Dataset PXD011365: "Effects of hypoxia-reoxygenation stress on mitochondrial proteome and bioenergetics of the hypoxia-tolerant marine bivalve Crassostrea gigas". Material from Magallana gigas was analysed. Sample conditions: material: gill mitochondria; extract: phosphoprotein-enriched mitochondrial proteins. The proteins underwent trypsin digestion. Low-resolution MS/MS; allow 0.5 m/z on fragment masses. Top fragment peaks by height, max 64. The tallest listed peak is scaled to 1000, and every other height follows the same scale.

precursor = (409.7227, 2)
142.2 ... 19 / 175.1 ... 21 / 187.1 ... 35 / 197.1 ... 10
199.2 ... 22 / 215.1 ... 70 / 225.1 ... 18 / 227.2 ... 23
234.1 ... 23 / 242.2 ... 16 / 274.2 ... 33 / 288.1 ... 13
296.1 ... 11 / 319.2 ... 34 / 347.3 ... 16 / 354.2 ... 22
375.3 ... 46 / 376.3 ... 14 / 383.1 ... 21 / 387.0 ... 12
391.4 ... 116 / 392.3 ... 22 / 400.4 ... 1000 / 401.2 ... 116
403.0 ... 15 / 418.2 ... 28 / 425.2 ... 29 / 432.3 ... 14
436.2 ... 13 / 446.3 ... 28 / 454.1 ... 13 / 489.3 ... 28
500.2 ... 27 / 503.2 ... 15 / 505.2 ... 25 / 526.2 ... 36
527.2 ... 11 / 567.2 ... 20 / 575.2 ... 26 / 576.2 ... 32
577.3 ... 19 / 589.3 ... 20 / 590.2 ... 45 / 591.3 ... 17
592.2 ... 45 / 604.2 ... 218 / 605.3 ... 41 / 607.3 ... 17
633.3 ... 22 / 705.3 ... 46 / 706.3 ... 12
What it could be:
#1 ITDGLSGR (high)
Molecular formula: C33H59N11O13
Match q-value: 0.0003
Observed mass: 817.431 Da
Stretches of unproven order: G4-L5, S6-G7
Peak assignments:
142.2 ... 19 <?> / 175.1 ... 21 <y1+> / 187.1 ... 35 <a2+> / 197.1 ... 10 <?>
199.2 ... 22 <?> / 215.1 ... 70 <?> / 225.1 ... 18 <?> / 227.2 ... 23 <?>
234.1 ... 23 <?> / 242.2 ... 16 <?> / 274.2 ... 33 <?> / 288.1 ... 13 <?>
296.1 ... 11 <?> / 319.2 ... 34 <y3+> / 347.3 ... 16 <?> / 354.2 ... 22 <?>
375.3 ... 46 <?> / 376.3 ... 14 <?> / 383.1 ... 21 <?> / 387.0 ... 12 <?>
391.4 ... 116 <?> / 392.3 ... 22 <?> / 400.4 ... 1000 <parent-H2O++> / 401.2 ... 116 <?>
403.0 ... 15 <?> / 418.2 ... 28 <?> / 425.2 ... 29 <?> / 432.3 ... 14 <?>
436.2 ... 13 <?> / 446.3 ... 28 <?> / 454.1 ... 13 <?> / 489.3 ... 28 <y5+>
500.2 ... 27 <b5+> / 503.2 ... 15 <?> / 505.2 ... 25 <?> / 526.2 ... 36 <?>
527.2 ... 11 <?> / 567.2 ... 20 <?> / 575.2 ... 26 <?> / 576.2 ... 32 <?>
577.3 ... 19 <?> / 589.3 ... 20 <?> / 590.2 ... 45 <?> / 591.3 ... 17 <?>
592.2 ... 45 <?> / 604.2 ... 218 <y6+> / 605.3 ... 41 <y6+ isotope> / 607.3 ... 17 <?>
633.3 ... 22 <?> / 705.3 ... 46 <y7+> / 706.3 ... 12 <y7+ isotope>